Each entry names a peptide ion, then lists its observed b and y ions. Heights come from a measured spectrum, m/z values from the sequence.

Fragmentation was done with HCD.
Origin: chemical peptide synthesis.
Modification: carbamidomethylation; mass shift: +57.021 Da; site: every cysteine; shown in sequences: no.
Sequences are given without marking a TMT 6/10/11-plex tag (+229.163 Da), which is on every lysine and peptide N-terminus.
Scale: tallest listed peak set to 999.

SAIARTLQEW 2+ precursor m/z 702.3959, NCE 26
1199.695 (40) b9;
1087.589 (110) y9;
1070.652 (50) b8;
942.593 (40) b7;
903.468 (110) y7;
600.351 (999) b9^2+;
572.361 (60) b4;
535.830 (170) b8^2+;
501.323 (130) b3;
471.800 (60) b7^2+;
462.198 (50) y3;
415.258 (40) b6^2+;
388.239 (110) b2;
364.734 (60) b5^2+;
334.140 (60) y2;
317.202 (140) b1;
205.097 (90) y1

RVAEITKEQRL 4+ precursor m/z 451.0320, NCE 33
623.372 (71) y8^2+;
558.851 (214) y7^2+;
505.308 (143) b9^3+;
502.309 (285) y6^2+;
462.622 (714) b8^3+;
451.785 (999) y5^2+;
419.608 (143) b7^3+;
416.262 (214) y3;
343.213 (71) b4^2+

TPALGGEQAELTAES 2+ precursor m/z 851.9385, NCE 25
1397.747 (143) b12;
1296.700 (571) b11;
1183.616 (999) b10;
1054.573 (856) b9;
983.536 (714) b8;
855.477 (714) b7;
669.413 (428) b5;
612.392 (856) b4;
520.261 (285) y5;
499.308 (571) b3;
407.177 (428) y4;
331.218 (571) b1;
306.130 (285) y3;
235.092 (285) y2

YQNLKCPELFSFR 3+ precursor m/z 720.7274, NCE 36
1055.498 (466) y8;
993.532 (400) b12^2+;
919.997 (266) b11^2+;
895.467 (799) y7;
884.474 (333) y12^2+;
876.481 (466) b10^2+;
820.445 (200) y11^2+;
802.947 (599) b9^2+;
798.414 (67) y6;
763.424 (133) y10^2+;
748.419 (200) b4;
746.405 (999) b8^2+;
706.882 (200) y9^2+;
669.372 (466) y5;
635.335 (333) b3;
633.357 (733) b6^2+;
556.288 (133) y4;
553.342 (799) b5^2+;
521.292 (266) b2;
409.219 (133) y3;
393.234 (400) b1;
322.187 (133) y2;
175.119 (866) y1